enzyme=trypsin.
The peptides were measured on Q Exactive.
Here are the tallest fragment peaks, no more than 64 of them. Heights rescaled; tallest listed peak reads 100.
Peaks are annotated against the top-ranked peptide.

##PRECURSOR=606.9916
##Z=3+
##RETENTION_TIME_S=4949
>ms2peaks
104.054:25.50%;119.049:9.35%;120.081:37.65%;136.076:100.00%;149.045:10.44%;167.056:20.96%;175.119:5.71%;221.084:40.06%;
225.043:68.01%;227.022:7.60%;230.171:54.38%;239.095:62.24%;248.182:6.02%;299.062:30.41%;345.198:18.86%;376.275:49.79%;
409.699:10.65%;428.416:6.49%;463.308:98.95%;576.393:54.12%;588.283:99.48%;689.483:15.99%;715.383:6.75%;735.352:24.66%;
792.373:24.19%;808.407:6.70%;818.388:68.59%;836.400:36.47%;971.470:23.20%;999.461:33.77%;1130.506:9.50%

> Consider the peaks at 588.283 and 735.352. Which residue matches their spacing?
Taking the difference yields 147.069, in agreement with phenylalanine (F), residue mass 147.068.

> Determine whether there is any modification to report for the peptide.
Yes, this peptide has a TMT 6/10/11-plex tag on the N-terminus and a TMT 6/10/11-plex tag on K11.

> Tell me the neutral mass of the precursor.
1817.953 Da, which is the difference m/z − 1.00728 multiplied by 3.

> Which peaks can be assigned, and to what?
104.054 = imm(M); 120.081 = imm(F); 136.076 = imm(Y); 230.171 = intact tag; 345.198 = b1; 376.275 = y1; 463.308 = y2; 576.393 = y3; 588.283 = b3; 689.483 = y4; 735.352 = b4; 808.407 = a5; 818.388 = b5-H2O; 836.400 = b5; 971.470 = a6; 999.461 = b6; 1130.506 = b7

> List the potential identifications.
  [+229.1629]-DQDFTYMILSK[+229.1629] (prob. 99%)

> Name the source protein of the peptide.
Complement C3a, tandem duplicate 3 (c3a.3, F1QX13), residues 490 to 500 (not unique: other genes encoding it, 1).

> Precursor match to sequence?
The error is -6.0 ppm, given a calculated m/z of 606.9952.

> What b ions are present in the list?
b1, b3, b4, b5, b6 and b7.